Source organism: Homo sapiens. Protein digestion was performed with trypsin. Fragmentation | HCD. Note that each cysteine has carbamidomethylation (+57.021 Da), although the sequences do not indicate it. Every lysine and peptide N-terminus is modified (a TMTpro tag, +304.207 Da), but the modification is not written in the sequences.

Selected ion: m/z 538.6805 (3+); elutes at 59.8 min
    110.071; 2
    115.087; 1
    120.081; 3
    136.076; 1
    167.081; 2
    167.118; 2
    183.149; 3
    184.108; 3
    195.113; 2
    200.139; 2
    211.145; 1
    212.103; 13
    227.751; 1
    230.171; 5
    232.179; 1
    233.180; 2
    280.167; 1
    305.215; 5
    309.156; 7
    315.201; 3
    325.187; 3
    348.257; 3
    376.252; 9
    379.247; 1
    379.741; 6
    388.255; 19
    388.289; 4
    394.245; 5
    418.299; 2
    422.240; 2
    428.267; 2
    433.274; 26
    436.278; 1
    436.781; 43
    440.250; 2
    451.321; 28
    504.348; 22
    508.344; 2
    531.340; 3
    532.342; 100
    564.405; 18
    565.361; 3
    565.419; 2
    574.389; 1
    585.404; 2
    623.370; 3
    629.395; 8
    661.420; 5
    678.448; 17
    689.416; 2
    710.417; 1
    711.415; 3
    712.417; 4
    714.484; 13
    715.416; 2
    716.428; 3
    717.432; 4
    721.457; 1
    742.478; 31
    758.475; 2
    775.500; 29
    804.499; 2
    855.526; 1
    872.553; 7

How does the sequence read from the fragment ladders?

The precursor, m/z 538.6805 with charge state 3+, has neutral mass 1613.020 Da.

y ladder from the C-terminus, baseline water + proton = 19.018:
y1 451.321: +432.303 = K(+304.21)
y2 564.405: +113.084 = L/I
y3 678.448: +114.043 = N
y4 775.500: +97.052 = P
y5 872.553: +97.053 = P
Taking the last y ion from MH+ leaves 741.47 = unidentified residues

With a proton (1.007) as the starting point, the b ladder from the N-terminus reads:
b1 376.252: +375.245 = A with the terminal +304.21
b2 433.274: +57.022 = G
b3 532.342: +99.068 = V
b4 629.395: +97.053 = P
b5 742.478: +113.083 = L/I

The matched sequence, AGVPLPPNLK, has a theoretical mass of 1613.016 Da. Caveat: nothing in these steps tells L from I.

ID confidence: 0.99
Annotation:
b3: 532.342
y5^2: 436.781
b5: 742.478
y4: 775.500
y1: 451.321
b2: 433.274
a3: 504.348
y4^2: 388.255
y2: 564.405
y3: 678.448
a5: 714.484
PN internal: 212.103
b1: 376.252
b4: 629.395
PPN internal: 309.156
y5: 872.553
y4-NH3^2: 379.741
cleaved tag: 305.215
y3-NH3: 661.420
PL-CO internal: 183.149
PNL internal: 325.187
PN-CO internal: 184.108
a1: 348.257
LPPN internal: 422.240
y5-NH3^2: 428.267
PP internal: 195.113
y4-NH3: 758.475
PP-CO internal: 167.118
PL internal: 211.145
y5-NH3: 855.526